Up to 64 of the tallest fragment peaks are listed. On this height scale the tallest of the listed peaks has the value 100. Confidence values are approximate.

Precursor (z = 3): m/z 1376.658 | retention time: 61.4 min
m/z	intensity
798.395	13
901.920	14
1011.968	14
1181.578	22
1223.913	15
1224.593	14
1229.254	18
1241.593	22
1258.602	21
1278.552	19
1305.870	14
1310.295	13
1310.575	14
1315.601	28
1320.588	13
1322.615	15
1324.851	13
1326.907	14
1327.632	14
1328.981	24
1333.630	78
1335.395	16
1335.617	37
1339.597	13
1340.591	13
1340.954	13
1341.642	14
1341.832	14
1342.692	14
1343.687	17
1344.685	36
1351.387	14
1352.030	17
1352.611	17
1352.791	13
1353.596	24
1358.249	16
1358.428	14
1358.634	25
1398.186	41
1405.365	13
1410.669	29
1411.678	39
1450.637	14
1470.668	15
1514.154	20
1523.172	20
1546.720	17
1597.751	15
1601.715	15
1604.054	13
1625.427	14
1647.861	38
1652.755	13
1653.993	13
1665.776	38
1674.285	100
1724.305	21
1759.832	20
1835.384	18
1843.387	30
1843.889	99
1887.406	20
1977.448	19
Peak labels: 1333.63 -> y12, 1470.67 -> y13 +H, 1601.72 -> y14 +M, 1410.67 -> y26++, 1597.75 -> y29++ +N[+0.9840]QM, 1724.31 -> y32++ +VPG, 1759.83 -> y33++ +A, 1843.89 -> y35++ +PA, 1887.41 -> y36++ +S, 1398.19 -> b28++, 1977.45 -> b39++, 1315.60 -> y12-H2O, 1353.60 -> y25-NH3++, 1665.78 -> y31-H2O++, 1835.38 -> y35-NH3++, 1546.72 -> b31-H2O++
Putative IDs:
1. SGPLSPAAVPGN[+0.9840]QMPPRPPSGQSDSIMHPSMNQSSIAQDR: 0.35
2. SGPLSPAAVPGNQ[+0.9840]MPPRPPSGQSDSIMHPSMNQSSIAQDR: 0.15
3. something else: 0.50
The fragments leave the site open.

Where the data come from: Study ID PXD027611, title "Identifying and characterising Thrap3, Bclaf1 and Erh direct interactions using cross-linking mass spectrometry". The sample was obtained from Mus musculus. Nuclear extract anti-ARID1A IP on Protein G Dynabeads, on-bead DSSO cross-linking, Tris quench, LysC/trypsin digestion, high-pH reversed-phase fractionation (8 fractions), nanoLC C18 Orbitrap Lumos, CID-MS2/MS3 targeted on DSSO mass difference. Experimental condition: strain: mouse embryonic stem cells; material: nuclear extract; treatment: DSSO cross-linking; extract: anti-ARID1A immunoprecipitation, high-pH reversed-phase fractionated. The proteins were cleaved with trypsin. Measured on Orbitrap Fusion Lumos (CID).